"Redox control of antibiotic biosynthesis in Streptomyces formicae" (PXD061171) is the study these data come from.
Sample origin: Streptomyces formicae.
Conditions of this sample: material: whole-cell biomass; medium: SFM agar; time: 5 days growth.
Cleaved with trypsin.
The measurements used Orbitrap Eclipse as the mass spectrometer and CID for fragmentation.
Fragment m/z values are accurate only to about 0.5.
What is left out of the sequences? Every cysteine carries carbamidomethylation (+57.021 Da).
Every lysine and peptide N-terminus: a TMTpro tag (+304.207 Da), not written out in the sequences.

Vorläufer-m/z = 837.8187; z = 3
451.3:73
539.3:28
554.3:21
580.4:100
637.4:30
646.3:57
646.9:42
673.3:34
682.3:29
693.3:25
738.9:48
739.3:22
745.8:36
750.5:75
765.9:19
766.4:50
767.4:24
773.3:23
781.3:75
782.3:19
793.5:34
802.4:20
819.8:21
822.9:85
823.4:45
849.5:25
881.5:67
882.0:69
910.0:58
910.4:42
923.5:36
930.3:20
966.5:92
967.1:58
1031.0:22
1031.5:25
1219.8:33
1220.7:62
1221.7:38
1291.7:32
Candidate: MCLTLPETLISVVGIEK
P(correct): 90%
Next best: nothing close
Modifications: only the fixed ones
Identified fragments:
y1: 451.3
y2: 580.4
b9²⁺ or y10²⁺: 682.3
y3: 693.3
b10²⁺: 738.9
y4: 750.5
b11-H2O²⁺: 773.3
b12-H2O²⁺: 822.9
y5: 849.5
b13²⁺: 882.0
b14²⁺: 910.0
b5: 923.5
b15²⁺: 966.5
b16²⁺: 1031.5